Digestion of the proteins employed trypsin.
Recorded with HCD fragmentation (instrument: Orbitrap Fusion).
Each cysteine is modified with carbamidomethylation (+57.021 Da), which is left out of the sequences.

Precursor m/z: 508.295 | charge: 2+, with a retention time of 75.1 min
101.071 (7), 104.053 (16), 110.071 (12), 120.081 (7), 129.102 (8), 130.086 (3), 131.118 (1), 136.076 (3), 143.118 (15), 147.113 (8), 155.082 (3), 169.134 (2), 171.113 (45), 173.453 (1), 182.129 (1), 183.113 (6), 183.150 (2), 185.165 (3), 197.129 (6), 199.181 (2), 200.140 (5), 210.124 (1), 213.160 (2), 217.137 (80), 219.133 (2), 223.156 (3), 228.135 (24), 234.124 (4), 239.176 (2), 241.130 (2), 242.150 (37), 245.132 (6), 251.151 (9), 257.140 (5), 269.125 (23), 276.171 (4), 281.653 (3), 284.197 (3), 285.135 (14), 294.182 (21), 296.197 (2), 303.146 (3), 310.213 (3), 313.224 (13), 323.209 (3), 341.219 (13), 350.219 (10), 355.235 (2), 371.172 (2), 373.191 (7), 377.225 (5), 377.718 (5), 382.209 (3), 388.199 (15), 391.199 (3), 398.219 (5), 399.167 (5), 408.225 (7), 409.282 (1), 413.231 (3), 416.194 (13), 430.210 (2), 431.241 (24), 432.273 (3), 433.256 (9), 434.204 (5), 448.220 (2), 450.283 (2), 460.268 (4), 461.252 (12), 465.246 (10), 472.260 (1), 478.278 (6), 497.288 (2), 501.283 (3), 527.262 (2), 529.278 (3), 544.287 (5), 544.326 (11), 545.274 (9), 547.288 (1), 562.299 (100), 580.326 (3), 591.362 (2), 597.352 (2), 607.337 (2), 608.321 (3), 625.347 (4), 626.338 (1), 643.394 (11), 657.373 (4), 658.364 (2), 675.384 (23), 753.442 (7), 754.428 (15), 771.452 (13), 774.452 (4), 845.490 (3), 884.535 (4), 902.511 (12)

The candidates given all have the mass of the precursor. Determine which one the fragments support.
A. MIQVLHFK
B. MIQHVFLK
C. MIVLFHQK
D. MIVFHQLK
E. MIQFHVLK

Answer: A

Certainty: good, 90%
Identified fragments:
* 101.071 = immonium Q
* 104.053 = immonium M
* 110.071 = immonium H
* 120.081 = immonium F
* 129.102 = y1-H2O
* 130.086 = y1-NH3
* 147.113 = y1
* 217.137 = a2
* 245.132 = b2
* 276.171 = y2-H2O
* 294.182 = y2
* 350.219 = int. VLH
* 373.191 = b3
* 377.718 = y6-NH3^2
* 398.219 = int. LHF
* 413.231 = y3-H2O
* 431.241 = y3
* 472.260 = b4
* 478.278 = int. QVLH
* 497.288 = int. VLHF
* 544.326 = y4
* 643.394 = y5
* 754.428 = y6-NH3
* 771.452 = y6
* 884.535 = y7
Another precursor seems to contribute: IGAVLPGNFK (2+), giving b2 171.113, b3 242.150, b4 341.219, y3 408.225, y4 465.246, y5 562.299, y6 675.384, y7 774.452, y8 845.490, y9 902.511